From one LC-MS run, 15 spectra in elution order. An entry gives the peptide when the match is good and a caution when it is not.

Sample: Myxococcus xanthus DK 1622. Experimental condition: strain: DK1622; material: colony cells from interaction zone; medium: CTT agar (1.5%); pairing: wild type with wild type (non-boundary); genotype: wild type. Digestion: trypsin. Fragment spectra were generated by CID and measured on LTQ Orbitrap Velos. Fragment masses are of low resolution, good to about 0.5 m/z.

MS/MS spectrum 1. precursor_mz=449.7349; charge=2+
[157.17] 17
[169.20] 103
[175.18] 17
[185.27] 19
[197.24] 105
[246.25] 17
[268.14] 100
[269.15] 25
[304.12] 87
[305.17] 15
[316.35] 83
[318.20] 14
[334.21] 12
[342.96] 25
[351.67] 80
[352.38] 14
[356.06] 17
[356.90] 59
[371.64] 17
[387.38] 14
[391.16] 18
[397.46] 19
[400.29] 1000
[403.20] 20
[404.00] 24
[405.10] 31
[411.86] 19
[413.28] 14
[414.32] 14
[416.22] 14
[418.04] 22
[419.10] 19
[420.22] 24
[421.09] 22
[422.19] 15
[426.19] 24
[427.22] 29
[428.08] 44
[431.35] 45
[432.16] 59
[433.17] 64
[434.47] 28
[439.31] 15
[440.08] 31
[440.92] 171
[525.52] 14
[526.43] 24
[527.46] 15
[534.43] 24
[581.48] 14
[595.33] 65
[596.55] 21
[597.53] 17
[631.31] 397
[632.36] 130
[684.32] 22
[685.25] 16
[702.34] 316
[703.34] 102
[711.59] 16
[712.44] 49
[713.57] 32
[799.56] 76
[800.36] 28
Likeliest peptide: VPAPTEER (confidence 0.99)
Fragment annotation: y2 at 304.12 | y3 at 433.17 | y5 at 631.31 | y5++ at 316.35 | y6 at 702.34 | y6++ at 351.67 | y7++ at 400.29 | b2 at 197.24 | b3 at 268.14 | b6 at 595.33 | y6-H2O at 684.32 | a2 at 169.20 | p-H2O++ at 440.92 | y5 M+1 at 632.36 | y6 M+1 at 703.34

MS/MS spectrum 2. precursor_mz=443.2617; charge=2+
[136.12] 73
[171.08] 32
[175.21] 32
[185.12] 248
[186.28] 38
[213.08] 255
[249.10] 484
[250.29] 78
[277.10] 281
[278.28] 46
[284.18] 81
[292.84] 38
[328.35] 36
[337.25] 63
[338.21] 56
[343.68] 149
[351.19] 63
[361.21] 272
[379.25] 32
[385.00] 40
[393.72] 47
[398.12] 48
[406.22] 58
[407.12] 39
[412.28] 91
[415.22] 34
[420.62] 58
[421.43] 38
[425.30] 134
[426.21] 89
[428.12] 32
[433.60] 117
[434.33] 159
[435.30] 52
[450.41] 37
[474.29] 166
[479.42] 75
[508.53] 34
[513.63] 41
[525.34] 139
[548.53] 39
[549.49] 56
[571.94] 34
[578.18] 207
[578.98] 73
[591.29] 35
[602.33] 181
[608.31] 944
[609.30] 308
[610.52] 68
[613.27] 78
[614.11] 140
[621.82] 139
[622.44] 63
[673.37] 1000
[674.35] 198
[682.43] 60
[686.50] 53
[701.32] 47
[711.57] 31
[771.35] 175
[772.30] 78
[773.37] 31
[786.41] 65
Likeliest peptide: VLAQLGER (confidence 0.99)
Fragment annotation: y1 at 175.21 | y3 at 361.21 | y4 at 474.29 | y5 at 602.33 | y6 at 673.37 | y7 at 786.41 | b2 at 213.08 | b3 at 284.18 | b4 at 412.28 | b5 at 525.34 | a2 at 185.12 | p-H2O++ at 434.33 | y6 M+1 at 674.35

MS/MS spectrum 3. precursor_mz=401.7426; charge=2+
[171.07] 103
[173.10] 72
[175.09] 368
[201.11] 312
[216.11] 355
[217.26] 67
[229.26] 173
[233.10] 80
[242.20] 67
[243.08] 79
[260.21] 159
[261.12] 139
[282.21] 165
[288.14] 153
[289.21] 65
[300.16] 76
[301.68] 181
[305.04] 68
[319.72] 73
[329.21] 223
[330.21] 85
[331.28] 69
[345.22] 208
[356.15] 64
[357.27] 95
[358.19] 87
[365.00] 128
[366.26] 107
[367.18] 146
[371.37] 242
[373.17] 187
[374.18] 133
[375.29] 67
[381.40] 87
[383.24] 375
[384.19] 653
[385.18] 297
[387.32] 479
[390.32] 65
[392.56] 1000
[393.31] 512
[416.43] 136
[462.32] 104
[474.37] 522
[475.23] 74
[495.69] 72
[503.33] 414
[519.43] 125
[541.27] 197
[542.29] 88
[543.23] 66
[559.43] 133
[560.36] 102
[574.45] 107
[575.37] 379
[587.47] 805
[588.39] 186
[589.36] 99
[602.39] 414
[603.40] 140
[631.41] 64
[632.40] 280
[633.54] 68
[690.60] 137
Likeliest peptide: LSVSAGLR (confidence 0.98)
Fragment annotation: y1 at 175.09 | y2 at 288.14 | y3 at 345.22 | y5 at 503.33 | y6 at 602.39 | y6++ at 301.68 | b2 at 201.11 | b3 at 300.16 | b4 at 387.32 | b3-H2O at 282.21 | a2 at 173.10 | p-H2O++ at 392.56 | y6 M+1 at 603.40

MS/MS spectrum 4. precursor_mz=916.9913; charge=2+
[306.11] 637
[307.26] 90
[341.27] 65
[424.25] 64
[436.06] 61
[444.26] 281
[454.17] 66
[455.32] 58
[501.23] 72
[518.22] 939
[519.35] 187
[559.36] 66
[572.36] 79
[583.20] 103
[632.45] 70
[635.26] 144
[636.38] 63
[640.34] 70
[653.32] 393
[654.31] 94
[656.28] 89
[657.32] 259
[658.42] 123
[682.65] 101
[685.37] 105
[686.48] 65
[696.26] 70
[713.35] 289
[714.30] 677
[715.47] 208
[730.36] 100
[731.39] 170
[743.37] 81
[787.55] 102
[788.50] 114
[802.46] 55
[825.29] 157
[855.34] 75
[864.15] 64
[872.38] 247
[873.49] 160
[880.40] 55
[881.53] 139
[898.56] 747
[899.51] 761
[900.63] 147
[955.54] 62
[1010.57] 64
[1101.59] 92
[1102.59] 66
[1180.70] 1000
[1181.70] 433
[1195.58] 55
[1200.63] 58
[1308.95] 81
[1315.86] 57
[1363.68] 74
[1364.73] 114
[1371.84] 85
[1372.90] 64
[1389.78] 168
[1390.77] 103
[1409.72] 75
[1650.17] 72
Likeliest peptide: SPPAATQPGAGNVLQPATR (confidence 0.99)
Fragment annotation: y4 at 444.26 | y5 at 572.36 | y6 at 685.37 | y8 at 898.56 | y9 at 955.54 | y12 at 1180.70 | y14 at 1409.72 | y17++ at 825.29 | b5 at 424.25 | b7 at 653.32 | b15 at 1389.78 | y8-NH3 at 881.53 | b7-H2O at 635.26 | b15-H2O at 1371.84 | b7 M+1 at 654.31 | y12 M+1 at 1181.70 | b15-H2O M+1 at 1372.90 | b15 M+1 at 1390.77

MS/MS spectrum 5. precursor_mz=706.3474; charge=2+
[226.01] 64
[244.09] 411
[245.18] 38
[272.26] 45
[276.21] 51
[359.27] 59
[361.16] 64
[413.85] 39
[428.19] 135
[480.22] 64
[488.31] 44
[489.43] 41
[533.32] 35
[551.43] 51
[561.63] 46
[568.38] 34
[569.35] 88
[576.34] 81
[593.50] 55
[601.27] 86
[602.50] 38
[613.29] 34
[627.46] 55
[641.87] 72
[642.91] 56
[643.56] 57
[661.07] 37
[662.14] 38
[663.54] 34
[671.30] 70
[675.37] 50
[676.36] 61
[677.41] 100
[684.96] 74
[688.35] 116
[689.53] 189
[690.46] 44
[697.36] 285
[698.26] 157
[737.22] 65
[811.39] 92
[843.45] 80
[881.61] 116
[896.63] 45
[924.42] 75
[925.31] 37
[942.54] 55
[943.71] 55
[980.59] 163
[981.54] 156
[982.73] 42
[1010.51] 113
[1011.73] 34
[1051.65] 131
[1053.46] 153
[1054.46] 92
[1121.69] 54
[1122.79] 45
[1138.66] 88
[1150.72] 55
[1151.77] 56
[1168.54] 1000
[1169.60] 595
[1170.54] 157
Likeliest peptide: ASMAAHELLEDPK (confidence 0.99)
Fragment annotation: y2 at 244.09 | y3 at 359.27 | y4 at 488.31 | y5 at 601.27 | y7 at 843.45 | y8 at 980.59 | y9 at 1051.65 | y11++ at 627.46 | b4 at 361.16 | b6 at 569.35 | b8 at 811.39 | b9 at 924.42 | b10 at 1053.46 | b11 at 1168.54 | b3-H2O at 272.26 | b9 M+1 at 925.31 | b10 M+1 at 1054.46 | b11 M+1 at 1169.60

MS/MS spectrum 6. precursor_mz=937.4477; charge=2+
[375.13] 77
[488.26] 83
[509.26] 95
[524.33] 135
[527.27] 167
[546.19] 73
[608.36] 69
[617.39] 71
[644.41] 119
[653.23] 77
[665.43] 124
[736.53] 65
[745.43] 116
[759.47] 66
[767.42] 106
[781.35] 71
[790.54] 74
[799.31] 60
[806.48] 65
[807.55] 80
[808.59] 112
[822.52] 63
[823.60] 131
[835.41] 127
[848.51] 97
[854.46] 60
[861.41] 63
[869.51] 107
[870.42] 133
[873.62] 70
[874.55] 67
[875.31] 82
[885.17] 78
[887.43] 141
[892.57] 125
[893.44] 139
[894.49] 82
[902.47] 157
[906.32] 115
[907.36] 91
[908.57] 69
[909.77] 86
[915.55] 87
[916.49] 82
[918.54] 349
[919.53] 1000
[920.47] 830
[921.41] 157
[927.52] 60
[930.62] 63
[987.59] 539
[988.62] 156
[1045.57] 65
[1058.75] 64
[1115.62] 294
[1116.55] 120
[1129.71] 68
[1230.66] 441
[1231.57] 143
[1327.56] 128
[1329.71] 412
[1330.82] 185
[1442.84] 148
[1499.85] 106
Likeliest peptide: DNTTIVDGAGGQQEIEAR (confidence 0.99)
Fragment annotation: y3 at 375.13 | y4 at 488.26 | y5 at 617.39 | y6 at 745.43 | y7 at 873.62 | y8 at 930.62 | y9 at 987.59 | y11 at 1115.62 | y12 at 1230.66 | y13 at 1329.71 | y13++ at 665.43 | y14 at 1442.84 | b6 at 644.41 | b7 at 759.47 | b9 at 887.43 | b12 at 1129.71 | b15 at 1499.85 | b5-H2O at 527.27 | b8-NH3 at 799.31 | b9-H2O at 869.51 | b9-NH3 at 870.42 | b10-NH3 at 927.52 | y9 M+1 at 988.62 | y11 M+1 at 1116.55 | y12 M+1 at 1231.57 | y13 M+1 at 1330.82

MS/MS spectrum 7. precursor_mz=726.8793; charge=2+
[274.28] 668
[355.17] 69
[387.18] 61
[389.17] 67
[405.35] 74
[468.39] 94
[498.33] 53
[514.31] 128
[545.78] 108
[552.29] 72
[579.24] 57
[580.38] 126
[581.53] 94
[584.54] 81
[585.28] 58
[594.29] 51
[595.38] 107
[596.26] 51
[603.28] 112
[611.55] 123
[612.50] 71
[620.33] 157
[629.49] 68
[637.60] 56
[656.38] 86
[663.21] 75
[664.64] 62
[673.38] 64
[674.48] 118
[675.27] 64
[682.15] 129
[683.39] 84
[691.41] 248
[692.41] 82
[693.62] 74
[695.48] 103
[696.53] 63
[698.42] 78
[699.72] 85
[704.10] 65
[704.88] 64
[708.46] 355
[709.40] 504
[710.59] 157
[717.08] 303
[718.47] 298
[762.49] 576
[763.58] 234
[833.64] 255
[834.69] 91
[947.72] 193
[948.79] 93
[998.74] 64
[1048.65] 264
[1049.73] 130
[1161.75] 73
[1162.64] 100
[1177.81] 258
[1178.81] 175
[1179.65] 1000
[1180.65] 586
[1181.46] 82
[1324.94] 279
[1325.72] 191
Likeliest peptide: KFETNAPLYDVR (confidence 0.99)
Fragment annotation: y2 at 274.28 | y3 at 389.17 | y4 at 552.29 | y6 at 762.49 | y7 at 833.64 | y8 at 947.72 | y9 at 1048.65 | y10 at 1177.81 | b3 at 405.35 | b5 at 620.33 | b6 at 691.41 | b10 at 1179.65 | y10-H2O++ at 580.38 | b3-H2O at 387.18 | b5-NH3 at 603.28 | b6-H2O at 673.38 | b6-NH3 at 674.48 | b10-H2O at 1161.75 | b10-NH3 at 1162.64 | b6 M+1 at 692.41 | y6 M+1 at 763.58 | y7 M+1 at 834.69 | y8 M+1 at 948.79 | y9 M+1 at 1049.73 | y10 M+1 at 1178.81 | b10 M+1 at 1180.65

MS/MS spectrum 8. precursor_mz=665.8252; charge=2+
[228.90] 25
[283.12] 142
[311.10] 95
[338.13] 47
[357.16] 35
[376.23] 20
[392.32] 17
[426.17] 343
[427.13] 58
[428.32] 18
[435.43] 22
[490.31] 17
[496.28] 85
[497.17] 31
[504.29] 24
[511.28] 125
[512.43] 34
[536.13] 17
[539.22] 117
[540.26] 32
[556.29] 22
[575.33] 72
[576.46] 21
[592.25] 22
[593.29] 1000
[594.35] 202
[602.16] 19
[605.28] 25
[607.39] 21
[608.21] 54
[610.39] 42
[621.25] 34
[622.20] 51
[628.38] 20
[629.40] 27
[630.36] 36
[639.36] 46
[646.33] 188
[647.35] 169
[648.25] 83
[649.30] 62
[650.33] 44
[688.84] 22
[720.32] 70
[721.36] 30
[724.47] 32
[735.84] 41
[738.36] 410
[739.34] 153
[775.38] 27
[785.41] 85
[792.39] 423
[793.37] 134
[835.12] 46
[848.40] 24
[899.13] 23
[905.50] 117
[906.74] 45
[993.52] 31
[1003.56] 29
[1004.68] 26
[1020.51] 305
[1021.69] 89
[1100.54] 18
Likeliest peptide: FYDLQAPGTYR (confidence 0.99)
Fragment annotation: y2 at 338.13 | y4 at 496.28 | y5 at 593.29 | y7 at 792.39 | y8 at 905.50 | y9 at 1020.51 | y10++ at 592.25 | b2 at 311.10 | b3 at 426.17 | b4 at 539.22 | b6 at 738.36 | b9 at 993.52 | y5-H2O at 575.33 | y6-H2O at 646.33 | y7-NH3 at 775.38 | y9-NH3 at 1003.56 | b6-H2O at 720.32 | a2 at 283.12 | a4 at 511.28 | a5 at 639.36 | b3 M+1 at 427.13 | y4 M+1 at 497.17 | b4 M+1 at 540.26 | y5-H2O M+1 at 576.46 | y5 M+1 at 594.35 | b6 M+1 at 739.34 | y7 M+1 at 793.37 | y9 M+1 at 1021.69

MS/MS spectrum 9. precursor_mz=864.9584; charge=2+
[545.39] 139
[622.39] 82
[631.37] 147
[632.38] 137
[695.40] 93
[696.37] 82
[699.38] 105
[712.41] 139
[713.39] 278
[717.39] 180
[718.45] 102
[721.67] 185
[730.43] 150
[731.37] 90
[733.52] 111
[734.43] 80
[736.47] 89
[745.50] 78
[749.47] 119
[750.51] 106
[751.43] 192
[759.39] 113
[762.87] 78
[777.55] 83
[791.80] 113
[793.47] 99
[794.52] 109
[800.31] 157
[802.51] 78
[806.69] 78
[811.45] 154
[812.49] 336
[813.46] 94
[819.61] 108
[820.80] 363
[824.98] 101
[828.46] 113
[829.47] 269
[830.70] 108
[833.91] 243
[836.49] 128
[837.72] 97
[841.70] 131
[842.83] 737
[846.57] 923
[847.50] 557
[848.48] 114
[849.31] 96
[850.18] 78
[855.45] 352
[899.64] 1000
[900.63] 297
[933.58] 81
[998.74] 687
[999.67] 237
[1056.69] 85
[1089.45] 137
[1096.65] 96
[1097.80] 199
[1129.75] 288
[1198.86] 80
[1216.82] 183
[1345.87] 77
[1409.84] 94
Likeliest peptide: TPGGAESPVLVVNGFER (confidence 0.90)
Fragment annotation: y5 at 622.39 | y6 at 721.67 | y7 at 820.80 | y8 at 933.58 | y10 at 1129.75 | y11 at 1216.82 | y12 at 1345.87 | y7-H2O at 802.51 | y11-H2O at 1198.86 | p-H2O++ at 855.45

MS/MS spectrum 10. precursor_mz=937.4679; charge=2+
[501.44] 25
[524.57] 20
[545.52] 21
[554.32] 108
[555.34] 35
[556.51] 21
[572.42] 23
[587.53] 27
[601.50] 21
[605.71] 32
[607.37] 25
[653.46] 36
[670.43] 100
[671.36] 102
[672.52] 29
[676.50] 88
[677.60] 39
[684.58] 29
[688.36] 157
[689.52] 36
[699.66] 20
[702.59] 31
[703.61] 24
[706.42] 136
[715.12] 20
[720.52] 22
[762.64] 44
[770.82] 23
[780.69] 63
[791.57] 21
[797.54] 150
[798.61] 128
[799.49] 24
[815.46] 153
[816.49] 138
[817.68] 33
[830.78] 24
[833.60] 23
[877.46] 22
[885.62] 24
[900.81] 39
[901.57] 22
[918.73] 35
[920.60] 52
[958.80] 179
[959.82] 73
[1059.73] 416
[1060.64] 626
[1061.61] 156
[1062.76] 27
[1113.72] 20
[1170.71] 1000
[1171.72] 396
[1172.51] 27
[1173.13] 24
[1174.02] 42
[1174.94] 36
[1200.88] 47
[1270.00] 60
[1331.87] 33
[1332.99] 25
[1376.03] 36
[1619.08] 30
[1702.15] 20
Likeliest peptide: TDVDLGTIPEAGPFGGATR (confidence 0.90)
Fragment annotation: y8 at 762.64 | y9 at 833.60 | y11 at 1059.73 | b6 at 601.50 | b7 at 702.59 | b8 at 815.46 | y7-NH3 at 688.36 | b7-H2O at 684.58 | b8-H2O at 797.54 | y7-NH3 M+1 at 689.52

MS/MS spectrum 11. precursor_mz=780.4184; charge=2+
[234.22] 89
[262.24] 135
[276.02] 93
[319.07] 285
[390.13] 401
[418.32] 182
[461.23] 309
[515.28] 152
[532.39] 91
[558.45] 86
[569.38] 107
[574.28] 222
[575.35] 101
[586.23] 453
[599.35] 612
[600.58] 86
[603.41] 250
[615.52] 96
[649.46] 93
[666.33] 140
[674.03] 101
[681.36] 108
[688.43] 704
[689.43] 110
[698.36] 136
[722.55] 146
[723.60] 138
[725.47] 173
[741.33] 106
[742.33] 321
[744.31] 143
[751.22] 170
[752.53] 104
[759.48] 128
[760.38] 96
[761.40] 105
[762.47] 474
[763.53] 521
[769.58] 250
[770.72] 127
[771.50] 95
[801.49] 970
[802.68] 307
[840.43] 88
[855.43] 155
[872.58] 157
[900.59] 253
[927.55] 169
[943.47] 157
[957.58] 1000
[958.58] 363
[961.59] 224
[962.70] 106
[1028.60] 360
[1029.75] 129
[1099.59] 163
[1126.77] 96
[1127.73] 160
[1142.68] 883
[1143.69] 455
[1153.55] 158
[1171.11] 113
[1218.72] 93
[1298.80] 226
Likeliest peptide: NFGVNAGVLNLANTR (confidence 0.50); or NFGVNAGVLNIANTR (confidence 0.50)
Fragment annotation (first sequence): y3 at 390.13 | y4 at 461.23 | y5 at 574.28 | y6 at 688.43 | y7 at 801.49 | y8 at 900.59 | y9 at 957.58 | y10 at 1028.60 | y11 at 1142.68 | y13 at 1298.80 | b2 at 262.24 | b3 at 319.07 | b4 at 418.32 | b5 at 532.39 | b6 at 603.41 | b8 at 759.48 | b9 at 872.58 | b11 at 1099.59 | b5-NH3 at 515.28 | b6-NH3 at 586.23 | b8-H2O at 741.33 | b9-NH3 at 855.43 | b12-NH3 at 1153.55 | a2 at 234.22 | y6 M+1 at 689.43 | y7 M+1 at 802.68 | y9 M+1 at 958.58 | y10 M+1 at 1029.75 | y11 M+1 at 1143.69

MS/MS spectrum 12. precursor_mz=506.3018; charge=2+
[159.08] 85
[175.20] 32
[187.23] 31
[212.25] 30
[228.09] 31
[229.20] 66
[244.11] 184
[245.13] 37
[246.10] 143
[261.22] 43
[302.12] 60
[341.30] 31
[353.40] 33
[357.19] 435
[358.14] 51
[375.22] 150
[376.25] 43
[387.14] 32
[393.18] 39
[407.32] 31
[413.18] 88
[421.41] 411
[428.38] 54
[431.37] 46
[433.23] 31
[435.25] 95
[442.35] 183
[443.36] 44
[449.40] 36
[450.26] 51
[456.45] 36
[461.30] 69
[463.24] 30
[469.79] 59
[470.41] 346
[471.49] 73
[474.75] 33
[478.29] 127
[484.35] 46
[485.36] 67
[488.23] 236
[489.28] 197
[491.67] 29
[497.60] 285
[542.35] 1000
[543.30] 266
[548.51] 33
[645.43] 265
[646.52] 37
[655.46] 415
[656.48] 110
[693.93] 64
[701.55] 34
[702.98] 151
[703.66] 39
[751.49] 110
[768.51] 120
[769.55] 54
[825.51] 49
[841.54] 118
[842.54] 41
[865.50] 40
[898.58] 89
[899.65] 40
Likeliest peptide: LGWLGQLPK (confidence 0.99)
Fragment annotation: y2 at 244.11 | y4 at 485.36 | y5 at 542.35 | y6 at 655.46 | y7 at 841.54 | y7++ at 421.41 | y8 at 898.58 | b3 at 357.19 | b4 at 470.41 | b7 at 768.51 | b8 at 865.50 | b7-NH3 at 751.49 | a4 at 442.35 | p-H2O++ at 497.60 | imm. W at 159.08 | b3 M+1 at 358.14 | b4 M+1 at 471.49 | y5 M+1 at 543.30 | y6 M+1 at 656.48 | b7 M+1 at 769.55 | y7 M+1 at 842.54 | y8 M+1 at 899.65

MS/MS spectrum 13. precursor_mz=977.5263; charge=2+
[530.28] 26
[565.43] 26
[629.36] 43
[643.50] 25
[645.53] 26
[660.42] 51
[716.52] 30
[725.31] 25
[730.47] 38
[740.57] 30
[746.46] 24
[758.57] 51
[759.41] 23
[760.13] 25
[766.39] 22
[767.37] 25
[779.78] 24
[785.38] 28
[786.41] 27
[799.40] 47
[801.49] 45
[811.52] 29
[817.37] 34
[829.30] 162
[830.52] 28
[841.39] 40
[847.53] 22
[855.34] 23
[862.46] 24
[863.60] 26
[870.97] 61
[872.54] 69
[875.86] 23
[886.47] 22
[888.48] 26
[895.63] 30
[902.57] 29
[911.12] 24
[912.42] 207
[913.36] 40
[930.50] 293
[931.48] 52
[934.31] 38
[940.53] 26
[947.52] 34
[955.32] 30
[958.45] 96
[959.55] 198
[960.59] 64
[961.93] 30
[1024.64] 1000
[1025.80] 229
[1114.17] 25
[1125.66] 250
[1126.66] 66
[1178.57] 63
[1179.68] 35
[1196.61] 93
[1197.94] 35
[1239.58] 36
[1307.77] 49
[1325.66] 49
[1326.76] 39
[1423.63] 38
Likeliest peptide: LAMEALEATPPAVTVADVR (confidence 0.90)
Fragment annotation: y6 at 660.42 | y8 at 830.52 | y10 at 1024.64 | y11 at 1125.66 | y12 at 1196.61 | y13 at 1325.66 | b6 at 629.36 | b8 at 829.30 | b9 at 930.50 | y13-H2O at 1307.77 | b8-H2O at 811.52 | b9-H2O at 912.42 | a7 at 730.47 | a8 at 801.49 | b9-H2O M+1 at 913.36 | b9 M+1 at 931.48 | y10 M+1 at 1025.80 | y11 M+1 at 1126.66 | y13 M+1 at 1326.76

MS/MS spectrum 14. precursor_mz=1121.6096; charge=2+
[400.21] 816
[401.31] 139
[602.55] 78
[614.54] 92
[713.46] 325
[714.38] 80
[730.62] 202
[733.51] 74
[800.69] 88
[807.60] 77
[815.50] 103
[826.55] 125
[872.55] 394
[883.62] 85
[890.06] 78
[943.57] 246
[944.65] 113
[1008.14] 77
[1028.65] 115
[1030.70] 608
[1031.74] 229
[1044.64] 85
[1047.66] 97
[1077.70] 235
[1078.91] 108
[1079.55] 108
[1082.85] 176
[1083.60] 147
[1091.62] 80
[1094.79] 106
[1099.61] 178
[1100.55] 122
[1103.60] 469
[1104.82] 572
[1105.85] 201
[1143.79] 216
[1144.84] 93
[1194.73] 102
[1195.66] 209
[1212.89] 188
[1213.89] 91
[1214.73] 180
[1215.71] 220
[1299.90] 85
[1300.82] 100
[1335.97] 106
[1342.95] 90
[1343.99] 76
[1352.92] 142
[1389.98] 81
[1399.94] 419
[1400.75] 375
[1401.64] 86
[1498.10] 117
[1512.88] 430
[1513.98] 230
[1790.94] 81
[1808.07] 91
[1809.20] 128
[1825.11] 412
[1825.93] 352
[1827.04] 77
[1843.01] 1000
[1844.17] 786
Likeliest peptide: QLFGGQVLGQALSAGSQTVPAGR (confidence 0.90)
Fragment annotation: y4 at 400.21 | y8 at 815.50 | y9 at 872.55 | y10 at 943.57 | y11 at 1030.70 | y12 at 1143.79 | y13 at 1214.73 | y14 at 1342.95 | y15 at 1399.94 | y16 at 1512.88 | b7 at 730.62 | b10 at 1028.65 | b11 at 1099.61 | b12 at 1212.89 | b13 at 1299.90 | b19 at 1843.01 | y19-H2O++ at 890.06 | b6-NH3 at 614.54 | b7-NH3 at 713.46 | b8-NH3 at 826.55 | b9-NH3 at 883.62 | b12-H2O at 1194.73 | b12-NH3 at 1195.66 | b14-H2O at 1352.92 | b19-H2O at 1825.11 | y4 M+1 at 401.31 | b7-NH3 M+1 at 714.38 | y10 M+1 at 944.65 | y11 M+1 at 1031.74 | b11 M+1 at 1100.55 | y12 M+1 at 1144.84 | b12 M+1 at 1213.89 | y14 M+1 at 1343.99 | y15 M+1 at 1400.75 | y16 M+1 at 1513.98 | b19-H2O M+1 at 1825.93 | b19 M+1 at 1844.17

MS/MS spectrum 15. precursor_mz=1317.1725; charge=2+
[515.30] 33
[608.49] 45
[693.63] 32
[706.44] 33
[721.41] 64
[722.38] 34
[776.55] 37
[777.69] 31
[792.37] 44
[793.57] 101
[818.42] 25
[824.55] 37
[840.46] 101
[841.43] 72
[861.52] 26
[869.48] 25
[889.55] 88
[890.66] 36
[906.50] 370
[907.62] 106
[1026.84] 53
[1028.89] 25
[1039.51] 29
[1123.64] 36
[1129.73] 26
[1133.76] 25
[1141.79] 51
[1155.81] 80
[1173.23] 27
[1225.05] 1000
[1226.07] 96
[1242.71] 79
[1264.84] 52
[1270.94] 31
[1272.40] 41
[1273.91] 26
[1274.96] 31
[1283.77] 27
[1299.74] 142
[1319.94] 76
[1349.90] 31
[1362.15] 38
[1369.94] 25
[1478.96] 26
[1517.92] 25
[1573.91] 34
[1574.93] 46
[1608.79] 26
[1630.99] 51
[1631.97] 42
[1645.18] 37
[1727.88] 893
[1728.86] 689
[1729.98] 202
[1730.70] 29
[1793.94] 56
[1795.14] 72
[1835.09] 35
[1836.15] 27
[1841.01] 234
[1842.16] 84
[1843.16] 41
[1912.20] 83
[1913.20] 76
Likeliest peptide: ANPPVGWALPGGFVDEGEPLDVAAVR (confidence 0.90)
Fragment annotation: y5 at 515.30 | y8 at 840.46 | y10 at 1026.84 | y11 at 1155.81 | y12 at 1270.94 | y13 at 1369.94 | y15 at 1573.91 | y16 at 1630.99 | y17 at 1727.88 | y18 at 1841.01 | y19 at 1912.20 | y24++ at 1225.05 | b8 at 793.57 | b9 at 906.50 | b13 at 1264.84 | b15 at 1478.96 | b18 at 1793.94 | b8-NH3 at 776.55 | b9-NH3 at 889.55 | b9-NH3 M+1 at 890.66 | b9 M+1 at 907.62 | y16 M+1 at 1631.97 | y17 M+1 at 1728.86 | b18 M+1 at 1795.14 | y18 M+1 at 1842.16 | y19 M+1 at 1913.20